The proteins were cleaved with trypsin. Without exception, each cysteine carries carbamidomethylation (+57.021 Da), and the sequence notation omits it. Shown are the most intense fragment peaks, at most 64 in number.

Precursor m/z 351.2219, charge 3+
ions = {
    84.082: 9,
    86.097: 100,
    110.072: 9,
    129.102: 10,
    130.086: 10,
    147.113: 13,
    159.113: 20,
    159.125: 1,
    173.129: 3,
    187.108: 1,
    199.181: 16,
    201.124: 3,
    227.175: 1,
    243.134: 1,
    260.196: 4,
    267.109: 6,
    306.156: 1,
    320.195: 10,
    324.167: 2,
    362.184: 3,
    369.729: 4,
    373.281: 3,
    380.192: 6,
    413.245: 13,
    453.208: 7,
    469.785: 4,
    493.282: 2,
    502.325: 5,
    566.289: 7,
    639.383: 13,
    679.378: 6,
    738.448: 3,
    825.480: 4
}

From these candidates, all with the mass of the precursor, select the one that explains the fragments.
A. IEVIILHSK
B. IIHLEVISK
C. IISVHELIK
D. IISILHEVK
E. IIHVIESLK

IISVHELIK (C).

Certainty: firm
What each peak is: 84.082 K-NH3 immonium | 86.097 L/I immonium | 110.072 H immonium | 129.102 y1-H2O | 130.086 y1-NH3 | 147.113 y1 | 159.113 int(SV-CO) | 173.129 int(IS-CO) | 187.108 int(SV) | 199.181 a2 | 201.124 int(IS) | 227.175 b2 | 243.134 int(EL) | 260.196 y2 | 267.109 int(HE) | 306.156 int(SVH-H2O) | 320.195 y5^2 | 324.167 int(SVH) | 362.184 int(HEL-H2O) | 369.729 y6^2 | 373.281 y3 | 380.192 int(HEL) | 413.245 y7^2 | 453.208 int(SVHE) | 469.785 y8^2 | 502.325 y4 | 639.383 y5 | 679.378 b6 | 738.448 y6 | 825.480 y7